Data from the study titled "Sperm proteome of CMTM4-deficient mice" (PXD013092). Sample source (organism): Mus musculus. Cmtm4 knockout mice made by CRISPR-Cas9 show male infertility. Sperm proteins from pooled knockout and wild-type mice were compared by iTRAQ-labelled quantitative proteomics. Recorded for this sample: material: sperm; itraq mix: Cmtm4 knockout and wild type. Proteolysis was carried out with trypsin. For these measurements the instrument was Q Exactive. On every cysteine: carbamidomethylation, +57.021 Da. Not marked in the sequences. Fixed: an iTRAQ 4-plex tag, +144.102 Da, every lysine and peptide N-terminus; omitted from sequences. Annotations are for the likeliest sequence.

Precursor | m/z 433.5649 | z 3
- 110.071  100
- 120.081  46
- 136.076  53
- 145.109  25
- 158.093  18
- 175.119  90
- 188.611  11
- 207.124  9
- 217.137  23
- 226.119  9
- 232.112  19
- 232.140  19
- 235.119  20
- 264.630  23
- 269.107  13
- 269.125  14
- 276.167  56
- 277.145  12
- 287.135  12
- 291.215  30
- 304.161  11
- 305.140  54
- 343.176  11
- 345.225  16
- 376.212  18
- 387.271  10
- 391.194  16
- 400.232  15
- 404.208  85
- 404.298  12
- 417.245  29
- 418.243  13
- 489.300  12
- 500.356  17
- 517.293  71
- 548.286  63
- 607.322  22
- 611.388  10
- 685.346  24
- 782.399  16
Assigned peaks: 110.071 H immonium; 145.109 tag ion; 158.093 y1-NH3; 175.119 y1; 207.124 internal-PH-CO; 235.119 internal-PH; 269.107 internal-HM; 277.145 a1; 287.135 y2-NH3; 304.161 y2; 305.140 b1; 343.176 y5++; 404.208 b2; 417.245 y3; 489.300 a3; 517.293 b3; 548.286 y4; 685.346 y5; 782.399 y6
Sequence: CVLPHMIER
Confidence: very strong, 99%
Modified residues: only the fixed ones; Formula: C53[13C]3H95N16[15N]O14S2; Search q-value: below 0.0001; Source protein: Dehydrogenase/reductase SDR family member 7 (Dhrs7, Q9CXR1); Organism: Mus musculus; Precursor neutral mass: 1297.673 Da